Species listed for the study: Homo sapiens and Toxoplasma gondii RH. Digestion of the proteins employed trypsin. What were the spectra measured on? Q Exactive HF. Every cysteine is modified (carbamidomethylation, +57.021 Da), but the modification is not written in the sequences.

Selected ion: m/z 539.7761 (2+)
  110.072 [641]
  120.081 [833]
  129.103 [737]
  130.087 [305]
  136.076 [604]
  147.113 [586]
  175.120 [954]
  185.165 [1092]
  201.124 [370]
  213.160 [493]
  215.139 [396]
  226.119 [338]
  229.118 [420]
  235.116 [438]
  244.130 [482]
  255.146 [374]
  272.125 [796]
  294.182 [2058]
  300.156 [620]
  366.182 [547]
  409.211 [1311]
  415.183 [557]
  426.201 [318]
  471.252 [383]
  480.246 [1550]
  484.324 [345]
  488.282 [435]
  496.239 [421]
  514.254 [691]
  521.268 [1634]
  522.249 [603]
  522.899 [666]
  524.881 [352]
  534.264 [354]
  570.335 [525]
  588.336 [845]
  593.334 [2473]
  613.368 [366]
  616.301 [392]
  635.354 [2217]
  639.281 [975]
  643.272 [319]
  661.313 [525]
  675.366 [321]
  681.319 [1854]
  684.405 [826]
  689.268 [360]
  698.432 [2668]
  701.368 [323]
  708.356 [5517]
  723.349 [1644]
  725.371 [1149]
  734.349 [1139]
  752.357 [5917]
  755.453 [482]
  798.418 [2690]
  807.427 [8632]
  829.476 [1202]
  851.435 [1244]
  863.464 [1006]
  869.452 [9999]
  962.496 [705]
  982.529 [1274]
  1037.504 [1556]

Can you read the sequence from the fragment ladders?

Precursor (2+) at m/z 539.7761: neutral mass 1077.538 Da.

The y-ion series, read from the C-terminus, with a start of 19.018 (water plus a proton):
y1 147.113: +128.095 = K
y2 294.182: +147.069 = F
y3 409.211: +115.029 = D
y4 480.246: +71.035 = A
y5 593.334: +113.088 = L/I
y6 708.356: +115.022 = D
y7 807.427: +99.071 = V
Mass difference, last y ion to MH+: 271.12 = perhaps D + R (order unknown)

The steps fix [271.12 Da]VDLADFK, where a mass stands for residues that they leave open. Leu and Ile weigh the same, so both are written L.

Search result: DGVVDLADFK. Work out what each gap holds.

DGV weighs 271.117, for the gap of 271.12.
Peptide mass: 1077.534 Da (calculated).

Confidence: confident, 99%
Assignments: y_1 147.113; y_2 294.182; y_3 409.211; y_4 480.246; y_5 593.334; y_6 708.356; y_7 807.427; b_3 272.125; y_1-H2O 129.103; y_1-NH3 130.087; a_3 244.130; internal DLA 300.156; internal DLAD 415.183; imm(F) 120.081